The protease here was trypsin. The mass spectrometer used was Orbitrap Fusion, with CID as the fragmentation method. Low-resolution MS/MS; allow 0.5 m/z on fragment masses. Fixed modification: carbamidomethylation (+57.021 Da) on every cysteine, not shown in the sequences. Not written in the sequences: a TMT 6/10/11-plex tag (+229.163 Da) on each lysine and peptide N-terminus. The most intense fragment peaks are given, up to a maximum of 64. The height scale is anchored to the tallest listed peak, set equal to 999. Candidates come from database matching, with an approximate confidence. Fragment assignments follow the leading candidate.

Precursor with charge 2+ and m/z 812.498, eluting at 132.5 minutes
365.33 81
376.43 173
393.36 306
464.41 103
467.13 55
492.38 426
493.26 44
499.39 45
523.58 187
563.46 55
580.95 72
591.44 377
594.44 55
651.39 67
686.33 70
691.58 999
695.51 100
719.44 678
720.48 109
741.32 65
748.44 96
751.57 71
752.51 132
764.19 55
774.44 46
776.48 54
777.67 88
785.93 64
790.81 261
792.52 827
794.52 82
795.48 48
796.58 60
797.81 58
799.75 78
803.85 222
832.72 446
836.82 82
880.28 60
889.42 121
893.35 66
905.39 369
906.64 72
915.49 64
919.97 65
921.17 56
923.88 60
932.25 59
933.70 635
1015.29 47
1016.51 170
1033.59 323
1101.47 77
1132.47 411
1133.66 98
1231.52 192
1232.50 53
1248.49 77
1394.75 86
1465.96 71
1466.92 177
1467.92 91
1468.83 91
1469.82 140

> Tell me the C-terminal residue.
K, lysine.

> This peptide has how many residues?
A total of 10 residues.

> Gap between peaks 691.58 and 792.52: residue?
The gap is 100.94, which matches threonine (T), residue mass 101.05.

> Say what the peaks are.
376.43 is y_1+, 523.58 is y_2+, 594.44 is y_3+, 691.58 is y_4+, 792.52 is y_5+, 905.39 is y_6+, 1033.59 is y_7+, 1132.47 is y_8+, 393.36 is b_1+, 492.38 is b_2+, 591.44 is b_3+, 719.44 is b_4+, 832.72 is b_5+, 933.70 is b_6+, 774.44 is y_5-H2O+, 915.49 is b_6-H2O+, 365.33 is a_1+, 464.41 is a_2+, 563.46 is a_3+, 803.85 is precursor-H2O++, 493.26 is b_2+ 13C, 720.48 is b_4+ 13C, 1133.66 is y_8+ 13C

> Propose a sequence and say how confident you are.
YVVQITPAFK (prob. 99%)